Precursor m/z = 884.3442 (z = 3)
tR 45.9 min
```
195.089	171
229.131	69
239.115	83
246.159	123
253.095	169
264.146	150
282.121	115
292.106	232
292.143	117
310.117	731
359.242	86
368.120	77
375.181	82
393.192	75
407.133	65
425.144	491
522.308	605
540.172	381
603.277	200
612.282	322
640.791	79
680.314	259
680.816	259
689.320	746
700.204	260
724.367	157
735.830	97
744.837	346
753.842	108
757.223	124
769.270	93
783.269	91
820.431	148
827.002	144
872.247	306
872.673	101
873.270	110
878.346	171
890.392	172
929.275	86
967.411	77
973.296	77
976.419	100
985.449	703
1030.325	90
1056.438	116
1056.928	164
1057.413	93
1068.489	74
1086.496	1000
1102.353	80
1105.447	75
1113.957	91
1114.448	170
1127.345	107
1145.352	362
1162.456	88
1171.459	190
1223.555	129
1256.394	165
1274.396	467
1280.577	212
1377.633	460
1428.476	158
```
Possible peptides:
* DGHDDC[+57.0215]GDGTDEPGHTTC[+57.0215]SDYLAR (99%)
Elemental formula: C103H151N33O46S2; Monoisotopic mass: 2649.9932 Da; Backbone bonds with an ion: 18 of 23; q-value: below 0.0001; Source protein: Serine protease nudel (692672, A0A8R2C6P3); Location: 1812-1835; Measured neutral mass: 2650.011 Da; Residues the ladder does not order: D1-H3, T17-C18, S19-D20, A23-R24
Peak labels:
```
195.089	171 <int. GH>
229.131	69 <y2-17>
239.115	83 <int. HT>
246.159	123 <y2>
253.095	169 <int. HD>
264.146	150 <?>
282.121	115 <a3>
292.106	232 <b3-18>
292.143	117 <int. PGH>
310.117	731 <b3>
359.242	86 <y3>
368.120	77 <int. HDD>
375.181	82 <?>
393.192	75 <int. PGHT>
407.133	65 <b4-18>
425.144	491 <b4>
522.308	605 <y4>
540.172	381 <b5>
603.277	200 <y10-18^2>
612.282	322 <y10^2>
640.791	79 <y11^2>
680.314	259 <y12-18^2>
680.816	259 <y12-18^2 M+1>
689.320	746 <y12^2>
700.204	260 <b6>
724.367	157 <y6>
735.830	97 <?>
744.837	346 <y13-18^2>
753.842	108 <y13^2>
757.223	124 <b7>
769.270	93 <?>
783.269	91 <b15^2>
820.431	148 <?>
827.002	144 <?>
872.247	306 <b8>
872.673	101 <?>
873.270	110 <?>
878.346	171 <precursor-18^3>
890.392	172 <y16^2>
929.275	86 <b9>
967.411	77 <y18-18^2>
973.296	77 <?>
976.419	100 <y18^2>
985.449	703 <y8>
1030.325	90 <b10>
1056.438	116 <y19^2>
1056.928	164 <?>
1057.413	93 <?>
1068.489	74 <y9-18>
1086.496	1000 <y9>
1102.353	80 <?>
1105.447	75 <?>
1113.957	91 <?>
1114.448	170 <?>
1127.345	107 <b11-18>
1145.352	362 <b11>
1162.456	88 <y21-18^2>
1171.459	190 <y21^2>
1223.555	129 <y10>
1256.394	165 <b12-18>
1274.396	467 <b12>
1280.577	212 <y11>
1377.633	460 <y12>
1428.476	158 <b14>
```

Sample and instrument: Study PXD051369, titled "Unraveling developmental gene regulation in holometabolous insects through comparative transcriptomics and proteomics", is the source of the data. The sample derives from Bombyx mori. Peptides were generated by digestion with trypsin. The measurements used Orbitrap Exploris 480 as the mass spectrometer and HCD for fragmentation.